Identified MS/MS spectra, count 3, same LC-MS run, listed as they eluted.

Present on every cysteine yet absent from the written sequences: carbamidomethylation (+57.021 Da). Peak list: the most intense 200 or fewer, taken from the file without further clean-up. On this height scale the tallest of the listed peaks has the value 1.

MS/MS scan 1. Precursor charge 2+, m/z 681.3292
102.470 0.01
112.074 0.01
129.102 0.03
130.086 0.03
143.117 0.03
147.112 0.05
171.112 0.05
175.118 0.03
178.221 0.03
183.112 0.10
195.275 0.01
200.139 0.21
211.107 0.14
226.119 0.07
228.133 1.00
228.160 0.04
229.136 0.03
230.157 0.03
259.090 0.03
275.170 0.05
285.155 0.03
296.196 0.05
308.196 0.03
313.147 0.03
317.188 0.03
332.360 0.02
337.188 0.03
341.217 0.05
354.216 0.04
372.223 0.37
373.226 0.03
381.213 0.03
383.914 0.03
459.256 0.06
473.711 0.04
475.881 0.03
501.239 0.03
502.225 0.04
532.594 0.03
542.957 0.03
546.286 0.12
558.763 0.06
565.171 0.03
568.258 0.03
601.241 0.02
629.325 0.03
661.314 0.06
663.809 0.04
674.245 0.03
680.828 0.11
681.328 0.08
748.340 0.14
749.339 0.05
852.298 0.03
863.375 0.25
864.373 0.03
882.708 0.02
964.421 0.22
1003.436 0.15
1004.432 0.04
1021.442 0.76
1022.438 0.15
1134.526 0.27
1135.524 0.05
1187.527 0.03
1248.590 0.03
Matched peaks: 147.11 y1+ +K | 275.17 y2+ +Q | 372.22 y3+ +P | 459.26 y4+ +S | 546.29 y5+ +S | 661.31 y6+ +D | 748.34 y7+ +S | 863.38 y8+ +D | 964.42 y9+ +T | 1021.44 y10+ +G | 1134.53 y11+ +I | 228.13 b2+ +LN | 341.22 b3+ +I | 129.10 y1-H2O+ | 130.09 y1-NH3+ | 354.22 y3-H2O+ | 473.71 y9-H2O++ | 1003.44 y10-H2O+ | 502.23 y10-H2O++ | 558.76 y11-H2O++ | 211.11 b2-NH3+ | 381.21 b4-NH3+ | 200.14 a2+ | 681.33 precursor++ | 143.12 IG-CO internal | 171.11 IG internal | 226.12 PQ internal | 285.16 NIG internal | 229.14 b2+ 13C | 373.23 y3+ 13C | 749.34 y7+ 13C | 864.37 y8+ 13C | 1004.43 y10-H2O+ 13C | 1022.44 y10+ 13C | 1135.52 y11+ 13C
Proposed peptides: {"LNIGTDSDSSPQK": "99%"}
PTMs: none | Elemental formula: C55H92N16O24 | Theoretical neutral mass: 1360.6470 Da | Precursor neutral mass: 1360.644 Da | Order not fixed by the main ion series: L1-N2

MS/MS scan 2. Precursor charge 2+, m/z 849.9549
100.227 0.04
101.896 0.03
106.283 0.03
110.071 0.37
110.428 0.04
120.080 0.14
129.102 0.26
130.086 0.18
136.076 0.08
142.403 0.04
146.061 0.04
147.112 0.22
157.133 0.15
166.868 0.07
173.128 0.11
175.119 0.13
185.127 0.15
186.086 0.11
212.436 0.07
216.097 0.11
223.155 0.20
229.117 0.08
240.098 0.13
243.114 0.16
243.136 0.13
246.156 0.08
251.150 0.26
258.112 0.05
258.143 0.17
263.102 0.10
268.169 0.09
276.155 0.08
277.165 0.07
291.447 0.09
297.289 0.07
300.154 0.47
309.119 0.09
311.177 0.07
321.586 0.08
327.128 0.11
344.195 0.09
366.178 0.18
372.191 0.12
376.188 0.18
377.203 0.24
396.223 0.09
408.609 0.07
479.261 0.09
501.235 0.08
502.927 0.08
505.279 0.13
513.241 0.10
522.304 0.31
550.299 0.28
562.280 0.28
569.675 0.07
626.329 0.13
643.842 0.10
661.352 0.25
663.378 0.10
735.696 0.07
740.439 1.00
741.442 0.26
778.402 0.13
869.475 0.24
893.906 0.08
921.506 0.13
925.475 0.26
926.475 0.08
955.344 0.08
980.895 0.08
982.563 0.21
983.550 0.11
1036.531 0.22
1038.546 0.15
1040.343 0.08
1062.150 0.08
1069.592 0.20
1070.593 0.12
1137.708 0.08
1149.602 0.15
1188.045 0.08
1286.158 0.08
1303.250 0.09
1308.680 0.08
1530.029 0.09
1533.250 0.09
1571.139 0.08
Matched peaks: 147.11 y1+ +K | 276.16 y2+ +E | 377.20 y3+ +T | 562.28 y5+ +GQ | 661.35 y6+ +V | 921.51 y8+ +FI | 1036.53 y9+ +D | 1149.60 y10+ +L | 643.84 y11++ +H | 185.13 b2+ +AL | 300.15 b3+ +D | 550.30 b5+ +LH | 663.38 b6+ +L | 778.40 b7+ +D | 925.48 b8+ +F | 1038.55 b9+ +I | 129.10 y1-H2O+ | 130.09 y1-NH3+ | 258.14 y2-H2O+ | 157.13 a2+ | 522.30 a5+ | 366.18 DLH internal | 376.19 LDF internal | 479.26 LDLH internal | 513.24 HLDF internal | 110.07 imm H | 120.08 imm F | 926.48 b8+ 13C
Proposed peptides: {"ALDLHLDFIVGQTEK": "99%"}
PTMs: none | Elemental formula: C77H123N19O24 | Theoretical neutral mass: 1697.8988 Da | Precursor neutral mass: 1697.895 Da | Order not fixed by the main ion series: A1-L2, G11-Q12

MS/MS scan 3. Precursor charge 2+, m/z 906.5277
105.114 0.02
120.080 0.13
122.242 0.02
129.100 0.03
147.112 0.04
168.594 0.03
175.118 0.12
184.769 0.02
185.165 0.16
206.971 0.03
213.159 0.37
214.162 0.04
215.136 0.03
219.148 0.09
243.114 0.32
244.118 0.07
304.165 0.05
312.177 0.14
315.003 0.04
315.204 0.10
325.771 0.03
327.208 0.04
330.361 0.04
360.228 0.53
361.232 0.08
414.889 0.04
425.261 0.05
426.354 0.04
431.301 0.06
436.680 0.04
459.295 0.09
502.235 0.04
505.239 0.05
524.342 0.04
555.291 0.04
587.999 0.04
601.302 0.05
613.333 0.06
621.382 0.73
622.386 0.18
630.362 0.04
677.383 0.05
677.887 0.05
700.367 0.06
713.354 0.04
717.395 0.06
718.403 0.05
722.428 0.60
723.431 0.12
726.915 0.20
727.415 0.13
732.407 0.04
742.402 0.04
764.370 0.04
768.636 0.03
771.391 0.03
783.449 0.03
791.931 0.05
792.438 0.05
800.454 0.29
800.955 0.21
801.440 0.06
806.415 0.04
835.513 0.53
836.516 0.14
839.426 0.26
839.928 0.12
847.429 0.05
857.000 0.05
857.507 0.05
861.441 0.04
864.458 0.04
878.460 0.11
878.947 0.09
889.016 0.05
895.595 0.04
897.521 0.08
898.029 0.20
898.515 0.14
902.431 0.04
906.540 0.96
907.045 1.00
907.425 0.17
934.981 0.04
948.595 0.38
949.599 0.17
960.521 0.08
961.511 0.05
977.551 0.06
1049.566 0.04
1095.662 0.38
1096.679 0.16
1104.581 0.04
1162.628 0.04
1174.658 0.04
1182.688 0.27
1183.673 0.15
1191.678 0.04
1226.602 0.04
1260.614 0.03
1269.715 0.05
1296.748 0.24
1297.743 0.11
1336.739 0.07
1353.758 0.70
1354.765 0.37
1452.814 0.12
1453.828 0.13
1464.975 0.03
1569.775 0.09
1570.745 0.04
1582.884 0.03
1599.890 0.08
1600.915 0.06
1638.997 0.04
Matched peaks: 175.12 y1+ +R | 312.18 y2+ +H | 425.26 y3+ +L | 621.38 y5+ +PV | 722.43 y6+ +T | 835.51 y7+ +L | 948.60 y8+ +L | 1095.66 y9+ +F | 1182.69 y10+ +S | 1296.75 y11+ +N | 1353.76 y12+ +G | 677.38 y12++ | 1452.81 y13+ +V | 726.92 y13++ | 1599.89 y14+ +F | 800.45 y14++ | 857.00 y15++ +L | 213.16 b2+ +VL | 360.23 b3+ +F | 459.30 b4+ +V | 630.36 b6+ +GN | 717.40 b7+ +S | 864.46 b8+ +F | 977.55 b9+ +L | 1191.68 b11+ +LT | 1336.74 y12-NH3+ | 1582.88 y14-NH3+ | 791.93 y14-NH3++ | 613.33 b6-NH3+ | 700.37 b7-NH3+ | 847.43 b8-NH3+ | 960.52 b9-NH3+ | 1174.66 b11-NH3+ | 185.17 a2+ | 431.30 a4+ | 897.52 precursor-H2O++ | 304.17 FVG internal | 120.08 imm F | 214.16 b2+ 13C | 361.23 b3+ 13C | 622.39 y5+ 13C | 677.89 y12++ 13C | 718.40 b7+ 13C | 723.43 y6+ 13C | 727.42 y13++ 13C | 792.44 y14-NH3++ 13C | 800.96 y14++ 13C | 836.52 y7+ 13C | 857.51 y15++ 13C | 949.60 y8+ 13C | 1297.74 y11+ 13C | 1354.77 y12+ 13C | 1453.83 y13+ 13C
Proposed peptides: {"VLFVGNSFLLTPVLHR": "99%"}
PTMs: none | Elemental formula: C87H138N22O20 | Theoretical neutral mass: 1811.0458 Da | Precursor neutral mass: 1811.041 Da | Order not fixed by the main ion series: P12-V13

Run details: Fragmented using HCD. These are synthetic peptides, not a digest.